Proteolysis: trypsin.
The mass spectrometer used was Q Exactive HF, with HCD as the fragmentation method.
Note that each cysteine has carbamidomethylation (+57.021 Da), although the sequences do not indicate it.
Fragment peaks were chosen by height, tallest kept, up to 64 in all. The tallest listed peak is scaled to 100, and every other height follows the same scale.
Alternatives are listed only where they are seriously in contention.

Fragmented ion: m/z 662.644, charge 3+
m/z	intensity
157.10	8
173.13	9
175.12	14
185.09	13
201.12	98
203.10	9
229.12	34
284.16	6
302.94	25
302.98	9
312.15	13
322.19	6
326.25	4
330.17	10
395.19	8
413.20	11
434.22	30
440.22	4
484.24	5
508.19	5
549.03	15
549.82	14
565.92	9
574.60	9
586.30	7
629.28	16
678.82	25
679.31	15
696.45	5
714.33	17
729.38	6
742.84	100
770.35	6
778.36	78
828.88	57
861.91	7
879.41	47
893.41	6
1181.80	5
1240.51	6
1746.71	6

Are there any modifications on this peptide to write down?
No.

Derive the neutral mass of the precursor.
Mass (neutral) 1984.910 Da, computed as (m/z − 1.00728) × 3.

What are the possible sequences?
DLTTAGAVTQCYRDMGAR (confidence 99%)

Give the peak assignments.
y13++	742.84
a2+	201.12
y14++	778.36
y15++	828.88
y16++	879.41
b2+	229.12
y4+	434.22
y11++	678.82
y12++	714.33
y10++	629.28
y1+	175.12
b3-H2O+	312.15
internal TT-H2O	185.09
b4-H2O+	413.20
b3+	330.17
internal TT	203.10
y10-NH3+	1240.51
b8+	729.38
b5-H2O+	484.24

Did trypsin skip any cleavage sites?
Yes: after R13 (1 in all).

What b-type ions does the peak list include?
b2, b3 and b8.

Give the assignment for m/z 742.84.
The peak at m/z 742.84 belongs to y13++, i.e. the last 13 residues (GAVTQCYRDMGAR), charge 2+.

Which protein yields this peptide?
Large ribosomal subunit protein eL20 (RPL18A, Q02543), residues 99 to 116.